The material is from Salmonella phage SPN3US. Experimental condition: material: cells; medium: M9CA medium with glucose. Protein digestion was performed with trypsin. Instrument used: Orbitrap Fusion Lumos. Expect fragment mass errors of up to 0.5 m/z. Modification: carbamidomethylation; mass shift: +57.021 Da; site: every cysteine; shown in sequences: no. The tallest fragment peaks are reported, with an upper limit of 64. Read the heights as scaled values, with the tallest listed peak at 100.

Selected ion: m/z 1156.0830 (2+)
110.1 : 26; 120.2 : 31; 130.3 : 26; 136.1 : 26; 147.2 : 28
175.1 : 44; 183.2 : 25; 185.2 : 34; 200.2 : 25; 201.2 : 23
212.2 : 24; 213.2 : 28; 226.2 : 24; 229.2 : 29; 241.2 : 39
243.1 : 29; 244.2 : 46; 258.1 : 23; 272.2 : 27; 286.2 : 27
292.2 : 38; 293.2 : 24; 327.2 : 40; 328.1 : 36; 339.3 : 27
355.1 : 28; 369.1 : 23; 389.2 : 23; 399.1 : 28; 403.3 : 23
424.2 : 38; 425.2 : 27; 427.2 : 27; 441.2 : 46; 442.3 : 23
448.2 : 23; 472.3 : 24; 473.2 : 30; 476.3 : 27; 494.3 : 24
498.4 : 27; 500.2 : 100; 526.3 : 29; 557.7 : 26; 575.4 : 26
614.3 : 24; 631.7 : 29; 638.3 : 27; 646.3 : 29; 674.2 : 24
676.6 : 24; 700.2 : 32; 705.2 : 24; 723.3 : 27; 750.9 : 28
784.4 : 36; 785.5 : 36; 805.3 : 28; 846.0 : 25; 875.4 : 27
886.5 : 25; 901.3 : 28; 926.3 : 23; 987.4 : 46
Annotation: 175.1 = y1, 403.3 = y3, 500.2 = y4, 700.2 = y6, 886.5 = y8, 987.4 = y9, 213.2 = b2, 575.4 = b6, 286.2 = y2-H2O, 185.2 = a2, 272.2 = a3, 476.3 = a5, 120.2 = imm F
Potential peptides:
1. LVSGFASFDESALTGESIPVER (high)
Elemental formula: C102H159N25O36
Calculated mass: 2310.1380 Da
Error: +5.8 ppm
Intensity explained: 25%
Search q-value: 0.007
Stretches of unproven order: L1-V2, S3-A6, S7-L13, G15-E16, S17-I18, V20-E21